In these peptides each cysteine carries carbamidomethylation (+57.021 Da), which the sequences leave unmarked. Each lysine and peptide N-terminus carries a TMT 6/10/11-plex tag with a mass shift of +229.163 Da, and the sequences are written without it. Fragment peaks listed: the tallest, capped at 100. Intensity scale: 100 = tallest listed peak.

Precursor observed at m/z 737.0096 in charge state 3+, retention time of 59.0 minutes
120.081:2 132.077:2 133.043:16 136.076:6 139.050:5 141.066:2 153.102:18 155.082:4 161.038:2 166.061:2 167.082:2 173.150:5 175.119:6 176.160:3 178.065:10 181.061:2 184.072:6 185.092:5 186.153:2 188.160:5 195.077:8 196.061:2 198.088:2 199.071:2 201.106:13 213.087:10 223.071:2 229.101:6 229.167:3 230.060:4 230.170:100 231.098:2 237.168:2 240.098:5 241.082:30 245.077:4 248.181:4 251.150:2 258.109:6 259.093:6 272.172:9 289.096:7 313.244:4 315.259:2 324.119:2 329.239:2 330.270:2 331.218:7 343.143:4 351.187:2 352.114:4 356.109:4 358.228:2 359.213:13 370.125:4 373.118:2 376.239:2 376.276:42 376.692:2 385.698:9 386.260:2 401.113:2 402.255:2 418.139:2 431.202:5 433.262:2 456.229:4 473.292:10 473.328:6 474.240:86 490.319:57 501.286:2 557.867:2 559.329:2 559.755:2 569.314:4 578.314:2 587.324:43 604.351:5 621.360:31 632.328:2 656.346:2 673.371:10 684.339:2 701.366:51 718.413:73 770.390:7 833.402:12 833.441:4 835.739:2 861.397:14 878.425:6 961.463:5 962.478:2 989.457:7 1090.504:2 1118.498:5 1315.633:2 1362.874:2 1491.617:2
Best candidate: EDLNCQEEEDPMNK (0.99)
Mass error: -0.5 ppm
Share of listed intensity explained: 76%
Bonds covered: 13 of 13
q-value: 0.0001
Source protein: Eukaryotic translation initiation factor 3 subunit G (Eif3g, Q9Z1D1)
Residues whose order the peaks leave open: none
Interpreted peaks:
230.170,intact tag
474.240,b2
718.413,y4
490.319,y2
701.366,b4
587.324,b3
376.276,y1
621.360,y3
241.082,internal EE-H2O
133.043,imm C(cam)
861.397,b5
359.213,b1
201.106,internal PM-CO
833.402,a5
473.292,y2-NH3
213.087,internal DP
673.371,a4
989.457,b6
289.096,internal CQ
331.218,a1
229.101,internal PM
258.109,internal QE
259.093,internal EE
185.092,internal DP-CO
240.098,internal QE-H2O
961.463,a6
1118.498,b7
343.143,internal PMN
456.229,b2-H2O
833.441,y5
245.077,internal ED
569.314,b3-H2O
231.098,internal EE-CO
418.139,internal CQE
559.329,a3
1090.504,a7
962.478,y6
1491.617,b10
684.339,b4-NH3

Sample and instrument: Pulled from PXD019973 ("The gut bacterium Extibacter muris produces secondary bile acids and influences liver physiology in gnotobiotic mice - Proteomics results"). The sample is from Mus musculus. Recorded for this sample: material: liver. Digested with trypsin. MS instrument: Q Exactive HF.